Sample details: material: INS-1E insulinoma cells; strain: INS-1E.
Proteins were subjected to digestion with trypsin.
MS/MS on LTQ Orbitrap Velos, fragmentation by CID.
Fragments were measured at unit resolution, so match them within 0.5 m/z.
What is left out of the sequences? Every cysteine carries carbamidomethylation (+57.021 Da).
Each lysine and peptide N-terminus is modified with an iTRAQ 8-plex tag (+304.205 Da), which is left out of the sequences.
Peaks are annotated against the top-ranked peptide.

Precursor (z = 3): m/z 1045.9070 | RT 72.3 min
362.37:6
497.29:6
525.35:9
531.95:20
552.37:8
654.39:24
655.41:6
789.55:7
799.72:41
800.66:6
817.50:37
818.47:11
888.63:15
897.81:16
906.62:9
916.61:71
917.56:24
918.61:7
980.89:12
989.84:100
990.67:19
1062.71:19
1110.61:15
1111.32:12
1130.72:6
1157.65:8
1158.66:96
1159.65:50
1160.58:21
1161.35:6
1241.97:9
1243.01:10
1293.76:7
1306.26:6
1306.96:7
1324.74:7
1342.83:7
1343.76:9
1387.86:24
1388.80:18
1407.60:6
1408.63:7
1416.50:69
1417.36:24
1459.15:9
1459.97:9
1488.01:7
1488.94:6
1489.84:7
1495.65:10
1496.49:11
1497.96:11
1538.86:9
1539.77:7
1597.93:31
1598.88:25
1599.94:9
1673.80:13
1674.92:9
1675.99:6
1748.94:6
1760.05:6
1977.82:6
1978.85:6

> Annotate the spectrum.
362.37 = b1, 497.29 = a2, 525.35 = b2, 531.95 = y6++, 552.37 = y2, 654.39 = b3, 655.41 = b3 M+1, 789.55 = a4, 799.72 = y11++, 817.50 = b4, 897.81 = y13++, 906.62 = y5, 916.61 = b5, 917.56 = b5 M+1, 989.84 = y15++, 1062.71 = y6, 1110.61 = y17++, 1130.72 = a7, 1158.66 = b7, 1159.65 = b7 M+1, 1241.97 = y19++, 1306.26 = y20++, 1324.74 = b9-H2O, 1342.83 = b9, 1387.86 = y9, 1388.80 = y9 M+1, 1538.86 = b11, 1539.77 = b11 M+1, 1597.93 = y11, 1598.88 = y11 M+1, 1748.94 = b13

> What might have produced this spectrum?
- GYEYVLEPSPVPLPLDRPQETK - 99%

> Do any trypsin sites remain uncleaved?
It has none.

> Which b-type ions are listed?
b1, b2, b3, b4, b5, b7, b9, b11 and b13.

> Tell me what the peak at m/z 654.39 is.
m/z 654.39 corresponds to b3, i.e. the first 3 residues (GYE), charge 1+.

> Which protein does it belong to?
RCC1 like (Rcc1l, A0ABK0M5M7, Rattus norvegicus), residues 151 to 172.